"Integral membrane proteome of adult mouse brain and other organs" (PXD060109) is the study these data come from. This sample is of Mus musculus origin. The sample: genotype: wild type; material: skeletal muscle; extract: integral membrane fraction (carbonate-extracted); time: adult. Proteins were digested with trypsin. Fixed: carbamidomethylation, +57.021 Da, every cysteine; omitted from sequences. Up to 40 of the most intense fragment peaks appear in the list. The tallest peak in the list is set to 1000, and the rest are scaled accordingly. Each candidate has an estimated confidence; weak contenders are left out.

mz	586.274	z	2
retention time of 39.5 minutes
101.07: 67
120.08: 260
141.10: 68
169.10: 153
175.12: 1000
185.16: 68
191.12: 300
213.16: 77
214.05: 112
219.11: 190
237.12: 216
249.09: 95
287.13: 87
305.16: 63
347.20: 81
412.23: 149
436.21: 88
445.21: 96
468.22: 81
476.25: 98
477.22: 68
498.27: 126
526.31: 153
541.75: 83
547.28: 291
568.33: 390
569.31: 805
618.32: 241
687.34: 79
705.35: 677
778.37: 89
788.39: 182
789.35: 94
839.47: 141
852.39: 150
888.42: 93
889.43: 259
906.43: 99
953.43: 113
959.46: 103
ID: AFTM[+15.9949]SAAETAR (almost certain, 99%)
Formula: C48H78N14O18S; Matched intensity: 53%; Bond coverage: 8 of 10; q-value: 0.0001; Residues the ladder does not order: A1-F2, T9-A10
Explained peaks:
101.07: 67 = ?
120.08: 260 = immonium F
141.10: 68 = ?
169.10: 153 = ?
175.12: 1000 = y1+
185.16: 68 = ?
191.12: 300 = a2+
213.16: 77 = ?
214.05: 112 = ?
219.11: 190 = b2+
237.12: 216 = ?
249.09: 95 = int. TM[+15.9949]
287.13: 87 = ?
305.16: 63 = ?
347.20: 81 = y3+
412.23: 149 = ?
436.21: 88 = ?
445.21: 96 = ?
468.22: 81 = y9-H2O++
476.25: 98 = y4+
477.22: 68 = y9++
498.27: 126 = ?
526.31: 153 = ?
541.75: 83 = y10-H2O++
547.28: 291 = y5+
568.33: 390 = ?
569.31: 805 = ?
618.32: 241 = y6+
687.34: 79 = y7-H2O+
705.35: 677 = y7+
778.37: 89 = ?
788.39: 182 = y8-CH4SO+
789.35: 94 = ?
839.47: 141 = ?
852.39: 150 = y8+
888.42: 93 = ?
889.43: 259 = ?
906.43: 99 = ?
953.43: 113 = y9+
959.46: 103 = ?